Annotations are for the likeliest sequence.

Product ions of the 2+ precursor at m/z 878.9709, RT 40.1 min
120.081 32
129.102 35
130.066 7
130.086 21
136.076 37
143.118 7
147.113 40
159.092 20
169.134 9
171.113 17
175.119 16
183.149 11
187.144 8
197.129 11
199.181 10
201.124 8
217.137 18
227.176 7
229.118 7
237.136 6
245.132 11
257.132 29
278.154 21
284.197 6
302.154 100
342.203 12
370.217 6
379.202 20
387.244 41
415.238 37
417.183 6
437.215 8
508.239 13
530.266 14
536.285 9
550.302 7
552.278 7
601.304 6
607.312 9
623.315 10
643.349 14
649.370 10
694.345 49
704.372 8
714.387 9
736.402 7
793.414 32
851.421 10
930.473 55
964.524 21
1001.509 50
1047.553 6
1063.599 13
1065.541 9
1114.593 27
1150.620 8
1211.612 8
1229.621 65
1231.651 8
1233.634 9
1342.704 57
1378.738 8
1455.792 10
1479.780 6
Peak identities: 147.113 is y1 +K | 278.154 is y2 +M | 379.202 is y3 +T | 508.239 is y4 +E | 607.312 is y5 +V | 694.345 is y6 +S | 793.414 is y7 +V | 930.473 is y8 +H | 1001.509 is y9 +A | 1114.593 is y10 +L | 1229.621 is y11 +D | 1342.704 is y12 +I | 1455.792 is y13 +I | 171.113 is b2 +LG | 302.154 is b3 +M | 415.238 is b4 +I | 643.349 is b6 +ID | 964.524 is b9 +LAH | 1063.599 is b10 +V | 1150.620 is b11 +S | 1378.738 is b13 +VE | 1479.780 is b14 +T | 129.102 is y1-H2O | 130.086 is y1-NH3 | 1211.612 is y11-H2O | 143.118 is a2 | 387.244 is a4 | 199.181 is int. II-CO | 201.124 is int. ID-CO | 217.137 is int. MI-CO | 227.176 is int. II | 229.118 is int. ID | 237.136 is int. HV | 245.132 is int. MI | 342.203 is int. IID | 437.215 is int. DLAH
Best hit: LGMIIDLAHVSVETMK
Confidence: 0.99
Competing matches: none
Modified residues: none
Formula: C77H133N19O23S2
Precursor mass error: +0.5 ppm
Matched intensity: 73%
Precursor neutral mass: 1755.927 Da
Order not fixed by the main ion series: L1-G2

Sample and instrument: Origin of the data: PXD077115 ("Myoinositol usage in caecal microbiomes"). Organism(s): Gallus gallus. Culture cell pellets washed in PBS, lysed in SDS buffer, SDS-PAGE with in-gel trypsin digestion, C18 stage-tip cleanup; label-free LC-MS/MS on Orbitrap; protein-SIP analysis with Sipros4. Sample details: material: enrichment culture cell pellet from caecal digesta; treatment: 13C-labelled myo-inositol, 1 mM; dose: 1 mM; time: 8 hour incubation; medium: anaerobic minimal medium, 39 °C. Protease: trypsin. Acquisition details: instrument Q Exactive HF, fragmentation HCD.